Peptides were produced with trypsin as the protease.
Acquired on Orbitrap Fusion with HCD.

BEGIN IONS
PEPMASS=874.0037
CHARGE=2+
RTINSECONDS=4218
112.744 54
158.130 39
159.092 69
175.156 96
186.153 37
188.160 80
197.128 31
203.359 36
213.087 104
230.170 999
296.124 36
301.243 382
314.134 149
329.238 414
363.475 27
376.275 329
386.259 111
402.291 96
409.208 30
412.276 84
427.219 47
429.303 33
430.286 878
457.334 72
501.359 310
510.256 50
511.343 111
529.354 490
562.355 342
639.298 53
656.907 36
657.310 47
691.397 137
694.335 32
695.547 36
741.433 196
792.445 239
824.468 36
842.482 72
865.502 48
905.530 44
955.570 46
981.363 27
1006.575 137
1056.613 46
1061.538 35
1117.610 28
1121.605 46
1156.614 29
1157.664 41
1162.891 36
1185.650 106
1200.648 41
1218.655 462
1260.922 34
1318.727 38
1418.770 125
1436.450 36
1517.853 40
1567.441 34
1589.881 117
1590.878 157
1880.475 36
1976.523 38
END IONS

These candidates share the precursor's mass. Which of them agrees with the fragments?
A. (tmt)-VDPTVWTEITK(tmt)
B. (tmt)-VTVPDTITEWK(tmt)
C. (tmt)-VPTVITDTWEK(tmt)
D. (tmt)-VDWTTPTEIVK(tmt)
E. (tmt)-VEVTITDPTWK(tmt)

The answer is (tmt)-VTVPDTITEWK(tmt), option B.

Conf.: almost certain
Fragment matches:
159.09,immonium W
197.13,int VP
213.09,int PD
230.17,tag ion
296.12,int PDT-H2O
301.24,a1+
314.13,int PDT
329.24,b1+
376.28,y1+
402.29,a2+
412.28,b2-H2O+
427.22,int PDTI
430.29,b2+
501.36,a3+
511.34,b3-H2O+
529.35,b3+
562.36,y2+
657.31,int PDTITE
691.40,y3+
741.43,b5+
792.45,y4+
824.47,b6-H2O+
842.48,b6+
905.53,y5+
955.57,b7+
1006.58,y6+
1056.61,b8+
1121.61,y7+
1157.66,a9+
1185.65,b9+
1200.65,y8-H2O+
1218.66,y8+
1418.77,y10+